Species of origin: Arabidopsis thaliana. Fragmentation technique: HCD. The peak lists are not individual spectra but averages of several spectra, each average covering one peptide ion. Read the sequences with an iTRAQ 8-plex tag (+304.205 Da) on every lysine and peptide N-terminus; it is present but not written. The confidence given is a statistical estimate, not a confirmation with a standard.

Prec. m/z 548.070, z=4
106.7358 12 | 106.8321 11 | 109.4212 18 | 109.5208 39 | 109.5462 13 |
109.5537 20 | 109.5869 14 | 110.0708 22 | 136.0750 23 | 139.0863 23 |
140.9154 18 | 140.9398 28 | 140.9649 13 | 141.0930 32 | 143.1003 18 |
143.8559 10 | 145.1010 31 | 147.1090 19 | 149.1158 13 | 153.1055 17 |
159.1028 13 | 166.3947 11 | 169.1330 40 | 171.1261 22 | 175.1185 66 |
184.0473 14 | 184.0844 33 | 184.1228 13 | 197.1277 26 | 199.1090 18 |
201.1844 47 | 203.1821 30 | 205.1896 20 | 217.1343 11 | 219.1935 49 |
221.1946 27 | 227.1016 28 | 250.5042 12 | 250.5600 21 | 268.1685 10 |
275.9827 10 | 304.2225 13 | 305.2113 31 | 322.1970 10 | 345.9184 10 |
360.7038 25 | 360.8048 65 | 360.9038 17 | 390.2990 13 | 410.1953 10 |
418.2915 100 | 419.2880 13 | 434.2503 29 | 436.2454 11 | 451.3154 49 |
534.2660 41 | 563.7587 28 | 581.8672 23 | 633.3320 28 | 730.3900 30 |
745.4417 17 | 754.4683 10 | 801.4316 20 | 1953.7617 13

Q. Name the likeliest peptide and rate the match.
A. LPTKNPEAPVMLDR
Posterior probability: 99%

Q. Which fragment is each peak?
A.
175.1185: y(1)+
268.1685: int. APV
305.2113: intact tag
390.2990: a(1)+
418.2915: b(1)+
419.2880: b(1)+ 13C
534.2660: y(4)+
581.8672: b(5)++
633.3320: y(5)+
730.3900: y(6)+
745.4417: int. PTKN
801.4316: y(7)+

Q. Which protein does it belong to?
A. Flavone 3'-O-methyltransferase 1 (OMT1, Q9FK25), residues 64 to 77.